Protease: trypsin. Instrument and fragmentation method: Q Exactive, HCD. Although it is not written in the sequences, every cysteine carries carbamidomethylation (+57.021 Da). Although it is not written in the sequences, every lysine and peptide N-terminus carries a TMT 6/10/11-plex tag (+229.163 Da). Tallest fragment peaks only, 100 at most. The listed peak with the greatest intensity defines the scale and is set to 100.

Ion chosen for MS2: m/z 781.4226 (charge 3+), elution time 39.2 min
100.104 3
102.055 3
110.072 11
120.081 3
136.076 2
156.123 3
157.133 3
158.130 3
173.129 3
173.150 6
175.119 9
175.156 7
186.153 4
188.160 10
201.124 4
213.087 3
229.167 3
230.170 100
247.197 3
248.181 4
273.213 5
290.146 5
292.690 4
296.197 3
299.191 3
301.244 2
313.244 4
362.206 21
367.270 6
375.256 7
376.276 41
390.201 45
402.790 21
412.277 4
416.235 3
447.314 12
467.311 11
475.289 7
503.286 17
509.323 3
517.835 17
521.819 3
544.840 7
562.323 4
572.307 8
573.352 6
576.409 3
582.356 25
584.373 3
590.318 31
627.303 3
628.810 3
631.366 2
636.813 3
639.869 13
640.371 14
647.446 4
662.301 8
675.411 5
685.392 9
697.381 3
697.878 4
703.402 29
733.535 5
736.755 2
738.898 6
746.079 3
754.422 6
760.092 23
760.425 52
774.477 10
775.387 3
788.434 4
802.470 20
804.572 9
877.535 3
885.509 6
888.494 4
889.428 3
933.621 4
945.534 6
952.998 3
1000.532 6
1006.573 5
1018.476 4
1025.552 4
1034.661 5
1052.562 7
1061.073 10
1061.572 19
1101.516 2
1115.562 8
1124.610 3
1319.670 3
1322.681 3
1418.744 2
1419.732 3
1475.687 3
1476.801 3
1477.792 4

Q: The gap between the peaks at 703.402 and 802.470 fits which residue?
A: The step is 99.068; valine (V) has residue mass 99.068 and matches it.

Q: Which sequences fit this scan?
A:
1. CLSLVM[+15.9949]DDETEAKK [confident]

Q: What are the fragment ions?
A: 102.06 = E immonium, 173.13 = int(LS-CO), 201.12 = int(LS), 230.17 = intact tag, 362.21 = a1, 367.27 = y2++, 376.28 = y1, 390.20 = b1, 402.79 = y3++, 467.31 = y4++, 475.29 = a2, 503.29 = b2, 509.32 = y5-NH3++, 517.84 = y5++, 562.32 = a3, 572.31 = b3-H2O, 573.35 = y6-H2O++, 582.36 = y6++, 590.32 = b3, 639.87 = y7++, 640.37 = y7++ M+1, 675.41 = a4, 685.39 = b4-H2O, 697.38 = y8++, 697.88 = y8++ M+1, 703.40 = b4, 733.54 = y2, 760.09 = prec-CH4SO+++, 760.43 = prec-CH4SO+++ M+1, 774.48 = a5, 802.47 = b5, 804.57 = y3, 885.51 = b6-CH4SO, 933.62 = y4, 1000.53 = b7-CH4SO, 1034.66 = y5, 1115.56 = b8-CH4SO, 1476.80 = y9-CH4SO, 1477.79 = y9-CH4SO M+1

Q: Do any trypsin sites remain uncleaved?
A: 1 found, after K13.

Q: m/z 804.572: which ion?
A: m/z 804.572 corresponds to y3, i.e. the last 3 residues (AKK), charge 1+.

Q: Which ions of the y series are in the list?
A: y1, y2, y3, y4, y5, y6, y7 and y8.

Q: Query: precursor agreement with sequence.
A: m/z calculated: 781.4232. Resulting error: -0.8 ppm.